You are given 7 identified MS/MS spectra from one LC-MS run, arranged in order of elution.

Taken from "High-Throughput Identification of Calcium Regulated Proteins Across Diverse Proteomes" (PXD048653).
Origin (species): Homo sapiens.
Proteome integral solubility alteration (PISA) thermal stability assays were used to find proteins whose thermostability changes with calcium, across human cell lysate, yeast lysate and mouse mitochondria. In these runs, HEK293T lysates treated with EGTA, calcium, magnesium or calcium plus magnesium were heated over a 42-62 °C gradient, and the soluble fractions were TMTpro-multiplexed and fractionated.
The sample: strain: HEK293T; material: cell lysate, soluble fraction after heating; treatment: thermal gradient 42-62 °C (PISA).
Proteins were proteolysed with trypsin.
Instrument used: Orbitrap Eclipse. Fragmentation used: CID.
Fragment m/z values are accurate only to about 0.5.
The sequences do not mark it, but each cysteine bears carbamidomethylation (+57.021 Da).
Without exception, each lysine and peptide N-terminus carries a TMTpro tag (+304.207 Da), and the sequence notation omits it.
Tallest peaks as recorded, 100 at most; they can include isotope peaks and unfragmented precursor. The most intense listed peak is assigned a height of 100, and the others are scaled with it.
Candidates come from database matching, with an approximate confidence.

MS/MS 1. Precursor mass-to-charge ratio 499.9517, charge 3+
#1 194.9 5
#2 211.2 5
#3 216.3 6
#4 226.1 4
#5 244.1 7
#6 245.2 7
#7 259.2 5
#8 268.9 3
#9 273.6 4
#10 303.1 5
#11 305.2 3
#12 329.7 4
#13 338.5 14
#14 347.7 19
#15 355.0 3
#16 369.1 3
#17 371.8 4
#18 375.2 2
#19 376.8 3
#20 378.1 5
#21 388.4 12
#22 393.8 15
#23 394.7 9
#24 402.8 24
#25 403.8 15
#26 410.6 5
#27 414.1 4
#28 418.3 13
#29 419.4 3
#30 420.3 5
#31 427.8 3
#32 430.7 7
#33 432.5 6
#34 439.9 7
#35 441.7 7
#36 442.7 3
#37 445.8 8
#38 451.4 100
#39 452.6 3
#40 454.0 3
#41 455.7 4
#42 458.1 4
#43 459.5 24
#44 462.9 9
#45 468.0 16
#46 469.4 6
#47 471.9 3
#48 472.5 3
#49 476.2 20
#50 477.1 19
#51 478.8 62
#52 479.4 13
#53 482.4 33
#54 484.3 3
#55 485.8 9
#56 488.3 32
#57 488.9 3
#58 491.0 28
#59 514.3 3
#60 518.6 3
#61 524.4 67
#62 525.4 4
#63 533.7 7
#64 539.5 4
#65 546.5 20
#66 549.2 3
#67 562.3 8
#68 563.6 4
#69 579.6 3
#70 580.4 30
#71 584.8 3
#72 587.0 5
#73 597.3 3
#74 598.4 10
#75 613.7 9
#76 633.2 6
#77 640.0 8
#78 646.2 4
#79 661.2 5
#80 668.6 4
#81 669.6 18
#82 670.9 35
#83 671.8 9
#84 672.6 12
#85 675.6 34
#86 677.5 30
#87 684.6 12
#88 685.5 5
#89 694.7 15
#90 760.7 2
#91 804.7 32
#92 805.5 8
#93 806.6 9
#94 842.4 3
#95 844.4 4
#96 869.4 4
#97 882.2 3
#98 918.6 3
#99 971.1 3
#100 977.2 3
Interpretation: LQEENEK
Conf.: highly likely, 95%
Competing matches: none
Modifications: only the fixed ones; Elemental formula: C52[13C]14H110N12[15N]4O22; Error: +0.1 ppm; Intensity explained: 34%; Measured neutral mass: 1496.833 Da
Peak labels:
  402.8 b4 2+
  418.3 b1
  419.4 b1 isotope
  451.4 y1
  452.6 y1 isotope
  468.0 y5-H2O 2+
  524.4 b6 2+
  546.5 b2
  580.4 y2
  675.6 b3
  677.5 y3-NH3
  804.7 b4
  918.6 b5

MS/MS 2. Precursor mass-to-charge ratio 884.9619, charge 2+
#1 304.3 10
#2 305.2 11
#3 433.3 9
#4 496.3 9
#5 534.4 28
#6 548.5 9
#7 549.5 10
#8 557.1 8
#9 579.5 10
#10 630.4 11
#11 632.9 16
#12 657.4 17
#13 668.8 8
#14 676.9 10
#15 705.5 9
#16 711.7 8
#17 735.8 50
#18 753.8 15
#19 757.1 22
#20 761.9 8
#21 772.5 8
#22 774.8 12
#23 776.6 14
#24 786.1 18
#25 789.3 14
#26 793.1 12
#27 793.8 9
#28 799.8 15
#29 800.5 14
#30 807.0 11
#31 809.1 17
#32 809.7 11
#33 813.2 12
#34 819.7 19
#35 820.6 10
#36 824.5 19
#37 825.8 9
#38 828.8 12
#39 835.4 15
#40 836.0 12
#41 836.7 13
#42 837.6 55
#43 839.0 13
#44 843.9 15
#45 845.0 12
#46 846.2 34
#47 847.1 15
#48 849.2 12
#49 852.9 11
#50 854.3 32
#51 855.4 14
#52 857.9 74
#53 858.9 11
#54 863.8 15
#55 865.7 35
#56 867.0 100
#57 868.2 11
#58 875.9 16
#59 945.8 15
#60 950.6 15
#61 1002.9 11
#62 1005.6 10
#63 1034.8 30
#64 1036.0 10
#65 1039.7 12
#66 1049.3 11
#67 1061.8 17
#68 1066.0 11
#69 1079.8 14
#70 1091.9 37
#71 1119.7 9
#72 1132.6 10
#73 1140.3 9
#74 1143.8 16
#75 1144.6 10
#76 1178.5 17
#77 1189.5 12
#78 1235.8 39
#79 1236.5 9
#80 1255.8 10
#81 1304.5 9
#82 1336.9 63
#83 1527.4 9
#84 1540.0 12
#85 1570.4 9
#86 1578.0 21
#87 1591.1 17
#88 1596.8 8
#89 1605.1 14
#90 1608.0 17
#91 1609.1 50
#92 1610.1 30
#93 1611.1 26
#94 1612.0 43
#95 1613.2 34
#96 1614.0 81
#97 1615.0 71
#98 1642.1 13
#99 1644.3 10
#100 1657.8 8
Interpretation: QTGSGPLGNSYVER
Conf.: almost certain, 99%
Competing matches: none
Modifications: only the fixed ones; Elemental formula: C69[13C]7H122N20[15N]2O26; Error: +0.9 ppm; Intensity explained: 19%; Measured neutral mass: 1767.909 Da
Peak labels:
  304.3 y2
  433.3 b1
  534.4 b2
  548.5 y4-H2O
  549.5 y4-NH3
  735.8 b5
  824.5 y7
  945.8 b7
  1002.9 b8
  1034.8 y9
  1036.0 y9 isotope
  1091.9 y10
  1235.8 y12
  1336.9 y13
  1578.0 b13-NH3

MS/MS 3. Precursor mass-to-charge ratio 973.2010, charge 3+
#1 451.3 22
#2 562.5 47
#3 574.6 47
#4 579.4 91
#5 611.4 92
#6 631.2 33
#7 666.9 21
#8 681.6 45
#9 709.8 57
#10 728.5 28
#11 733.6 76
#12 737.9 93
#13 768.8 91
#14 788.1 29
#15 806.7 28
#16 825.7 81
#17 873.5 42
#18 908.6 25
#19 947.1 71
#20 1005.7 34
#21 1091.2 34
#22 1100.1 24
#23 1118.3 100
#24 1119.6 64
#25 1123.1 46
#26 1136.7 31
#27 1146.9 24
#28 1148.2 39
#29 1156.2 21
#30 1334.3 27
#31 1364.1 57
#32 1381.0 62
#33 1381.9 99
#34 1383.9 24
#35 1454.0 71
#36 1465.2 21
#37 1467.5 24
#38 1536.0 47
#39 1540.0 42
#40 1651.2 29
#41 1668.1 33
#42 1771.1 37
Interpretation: KSPLIESTANMDNNQSQK
Conf.: almost certain, 99%
Competing matches: none
Modifications: only the fixed ones; Elemental formula: C105[13C]21H212N28[15N]6O41S; Error: +0.5 ppm; Intensity explained: 42%; Measured neutral mass: 2916.581 Da
Peak labels:
  451.3 y1
  574.6 b5 2+
  579.4 y2
  666.9 y3
  709.8 a1
  737.9 b1
  768.8 b9 2+
  806.7 b2-H2O
  825.7 b10 2+
  908.6 y5
  1005.7 b13 2+
  1091.2 y17 2+
  1148.2 b5
  1364.1 b7
  1454.0 y10
  1465.2 b8
  1771.1 y13

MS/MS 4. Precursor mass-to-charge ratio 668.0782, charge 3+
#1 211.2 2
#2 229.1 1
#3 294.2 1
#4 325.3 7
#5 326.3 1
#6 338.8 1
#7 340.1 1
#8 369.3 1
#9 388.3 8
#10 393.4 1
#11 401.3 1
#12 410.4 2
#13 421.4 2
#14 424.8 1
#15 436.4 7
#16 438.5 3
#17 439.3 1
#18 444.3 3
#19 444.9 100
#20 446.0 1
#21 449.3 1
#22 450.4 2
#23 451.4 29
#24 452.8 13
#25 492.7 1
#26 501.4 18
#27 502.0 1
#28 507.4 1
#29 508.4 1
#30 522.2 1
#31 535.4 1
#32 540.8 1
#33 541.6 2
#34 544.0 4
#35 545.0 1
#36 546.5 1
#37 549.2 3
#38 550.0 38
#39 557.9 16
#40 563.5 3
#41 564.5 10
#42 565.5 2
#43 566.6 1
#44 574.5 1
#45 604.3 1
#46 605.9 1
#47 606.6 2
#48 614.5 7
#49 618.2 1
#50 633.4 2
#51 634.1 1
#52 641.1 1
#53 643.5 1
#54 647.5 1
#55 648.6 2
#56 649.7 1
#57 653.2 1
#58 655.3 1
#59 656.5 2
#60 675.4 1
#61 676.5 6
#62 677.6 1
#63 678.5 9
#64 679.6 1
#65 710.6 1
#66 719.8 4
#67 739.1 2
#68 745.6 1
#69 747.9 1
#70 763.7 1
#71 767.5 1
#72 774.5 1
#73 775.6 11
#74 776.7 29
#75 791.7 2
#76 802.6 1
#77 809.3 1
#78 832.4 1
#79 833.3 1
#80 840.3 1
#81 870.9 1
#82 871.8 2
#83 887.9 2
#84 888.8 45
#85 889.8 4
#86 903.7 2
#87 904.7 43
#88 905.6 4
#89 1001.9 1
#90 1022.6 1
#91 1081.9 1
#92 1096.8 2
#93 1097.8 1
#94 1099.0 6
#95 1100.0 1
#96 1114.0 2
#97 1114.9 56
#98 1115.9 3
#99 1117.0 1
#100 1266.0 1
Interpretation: SGGGIVEPIPLNIK
Conf.: almost certain, 99%
Competing matches: none
Modifications: only the fixed ones; Elemental formula: C79[13C]14H158N18[15N]4O25; Error: +0.4 ppm; Intensity explained: 82%; Measured neutral mass: 2001.213 Da
Peak labels:
  444.9 y5 2+
  451.4 y1
  452.8 b7 2+
  501.4 b8 2+ or y6 2+
  549.2 b9-H2O 2+
  550.0 y7 2+
  557.9 b9 2+
  563.5 b4
  564.5 y2
  565.5 y2 isotope
  614.5 y8 2+
  676.5 b5
  677.6 b5 isotope
  678.5 y3
  679.6 y3 isotope
  775.6 b6
  776.7 b13 2+
  888.8 y5
  889.8 y5 isotope
  904.7 b7
  905.6 b7 isotope
  1099.0 y7
  1100.0 y7 isotope
  1114.9 b9
  1115.9 b9 isotope

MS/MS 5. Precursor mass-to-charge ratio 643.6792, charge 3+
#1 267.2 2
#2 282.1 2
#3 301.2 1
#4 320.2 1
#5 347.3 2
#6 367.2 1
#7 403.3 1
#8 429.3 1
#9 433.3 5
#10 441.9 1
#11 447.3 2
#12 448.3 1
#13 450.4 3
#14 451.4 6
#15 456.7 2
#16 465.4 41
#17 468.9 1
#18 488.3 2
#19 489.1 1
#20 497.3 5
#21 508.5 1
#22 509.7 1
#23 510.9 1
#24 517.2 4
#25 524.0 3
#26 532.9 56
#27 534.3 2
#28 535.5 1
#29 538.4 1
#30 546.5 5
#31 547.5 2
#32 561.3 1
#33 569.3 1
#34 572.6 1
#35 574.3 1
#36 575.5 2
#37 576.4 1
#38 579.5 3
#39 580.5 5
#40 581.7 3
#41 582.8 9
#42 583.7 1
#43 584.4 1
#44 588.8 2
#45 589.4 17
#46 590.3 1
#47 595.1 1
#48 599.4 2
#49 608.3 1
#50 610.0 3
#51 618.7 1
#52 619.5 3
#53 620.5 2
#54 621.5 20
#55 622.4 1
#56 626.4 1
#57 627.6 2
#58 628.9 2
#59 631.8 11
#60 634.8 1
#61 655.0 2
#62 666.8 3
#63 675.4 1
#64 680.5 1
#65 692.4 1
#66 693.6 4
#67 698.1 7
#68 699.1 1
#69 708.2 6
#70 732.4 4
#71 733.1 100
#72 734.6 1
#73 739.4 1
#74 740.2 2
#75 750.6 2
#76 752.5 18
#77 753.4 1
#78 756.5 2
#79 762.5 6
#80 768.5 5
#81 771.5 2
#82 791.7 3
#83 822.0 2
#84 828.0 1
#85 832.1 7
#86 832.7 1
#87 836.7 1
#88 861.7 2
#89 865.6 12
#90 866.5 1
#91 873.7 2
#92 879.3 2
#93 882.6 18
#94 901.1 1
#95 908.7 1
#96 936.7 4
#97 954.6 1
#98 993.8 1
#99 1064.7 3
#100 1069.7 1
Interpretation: QIFGDQALMRPTTF
Conf.: almost certain, 99%
Competing matches: none
Modifications: only the fixed ones; Elemental formula: C81[13C]7H138N20[15N]2O24S; Error: +0.4 ppm; Intensity explained: 64%; Measured neutral mass: 1928.016 Da
Peak labels:
  267.2 y2
  465.4 y4
  532.9 y9 2+ or b7 2+
  546.5 b2
  547.5 b2 isotope
  580.5 b8-H2O 2+
  589.4 b8 2+
  621.5 y5
  622.4 y5 isotope
  655.0 b9 2+
  693.6 b3
  733.1 b10 2+
  750.6 b4
  752.5 y6
  753.4 y6 isotope
  832.1 b12 2+
  865.6 y7 or b5
  882.6 b13 2+
  936.7 y8

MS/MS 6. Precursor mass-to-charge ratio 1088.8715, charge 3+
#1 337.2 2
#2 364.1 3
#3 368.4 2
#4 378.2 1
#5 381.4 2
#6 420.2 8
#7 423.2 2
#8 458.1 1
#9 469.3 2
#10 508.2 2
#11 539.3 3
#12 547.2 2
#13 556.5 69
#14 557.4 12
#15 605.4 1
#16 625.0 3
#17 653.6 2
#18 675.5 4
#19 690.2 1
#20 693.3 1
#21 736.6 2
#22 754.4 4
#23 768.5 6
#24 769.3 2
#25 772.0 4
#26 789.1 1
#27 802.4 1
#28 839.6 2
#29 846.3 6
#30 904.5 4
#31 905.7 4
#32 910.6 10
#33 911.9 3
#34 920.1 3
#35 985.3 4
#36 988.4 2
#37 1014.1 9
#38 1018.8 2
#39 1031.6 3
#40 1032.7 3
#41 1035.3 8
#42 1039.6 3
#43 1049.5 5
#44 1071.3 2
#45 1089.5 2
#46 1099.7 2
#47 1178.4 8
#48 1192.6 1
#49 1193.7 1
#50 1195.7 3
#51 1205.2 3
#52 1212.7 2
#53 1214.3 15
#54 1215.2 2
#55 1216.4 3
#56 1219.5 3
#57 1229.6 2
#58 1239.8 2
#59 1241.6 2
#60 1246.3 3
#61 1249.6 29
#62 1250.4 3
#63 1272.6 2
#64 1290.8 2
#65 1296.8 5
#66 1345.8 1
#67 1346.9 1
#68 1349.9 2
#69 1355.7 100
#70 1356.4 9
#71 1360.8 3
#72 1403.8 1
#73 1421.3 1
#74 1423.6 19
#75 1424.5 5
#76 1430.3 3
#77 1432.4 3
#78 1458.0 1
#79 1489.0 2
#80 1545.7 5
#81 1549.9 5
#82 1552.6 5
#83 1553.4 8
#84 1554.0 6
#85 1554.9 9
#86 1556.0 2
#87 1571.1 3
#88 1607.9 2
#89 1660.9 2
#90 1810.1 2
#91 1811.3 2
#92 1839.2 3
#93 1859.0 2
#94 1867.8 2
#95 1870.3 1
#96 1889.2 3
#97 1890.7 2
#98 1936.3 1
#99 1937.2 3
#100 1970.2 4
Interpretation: DGAGMVQREELLSFMGAEEAAPDPAGVGR
Conf.: almost certain, 99%
Competing matches: none
Modifications: only the fixed ones; Elemental formula: C132[13C]7H223N37[15N]2O47S2; Error: +1.6 ppm; Intensity explained: 29%; Measured neutral mass: 3263.593 Da
Peak labels:
  556.5 y6
  557.4 y6 isotope
  605.4 b4
  625.0 b9 2+
  736.6 b5
  768.5 y8
  769.3 y8 isotope
  839.6 y9
  846.3 b13 2+
  910.6 y10
  985.3 b15 2+
  1039.6 y11
  1178.4 b19 2+
  1239.8 y13
  1296.8 y14
  1360.8 b10-NH3
  1423.6 y28 2+

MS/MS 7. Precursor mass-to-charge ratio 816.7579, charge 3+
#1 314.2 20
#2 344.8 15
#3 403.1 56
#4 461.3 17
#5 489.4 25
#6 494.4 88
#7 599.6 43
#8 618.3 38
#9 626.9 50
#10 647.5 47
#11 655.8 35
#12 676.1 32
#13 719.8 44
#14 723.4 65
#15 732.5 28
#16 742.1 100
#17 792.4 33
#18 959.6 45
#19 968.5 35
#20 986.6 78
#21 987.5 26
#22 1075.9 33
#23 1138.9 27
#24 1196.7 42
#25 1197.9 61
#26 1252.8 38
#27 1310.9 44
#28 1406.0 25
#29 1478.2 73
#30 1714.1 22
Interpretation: ALESSFAQNPLPLDEELDR
Conf.: highly likely, 90%
Competing matches: none
Modifications: only the fixed ones; Elemental formula: C101[13C]7H171N25[15N]2O37; Error: +0.6 ppm; Intensity explained: 43%; Measured neutral mass: 2447.252 Da
Peak labels:
  403.1 y3
  461.3 a2
  489.4 b2
  618.3 b3
  626.9 b9 2+
  655.8 y11 2+
  719.8 y12 2+
  792.4 b5
  986.6 y8
  987.5 y8 isotope
  1138.9 b8
  1196.7 y10
  1252.8 b9
  1310.9 y11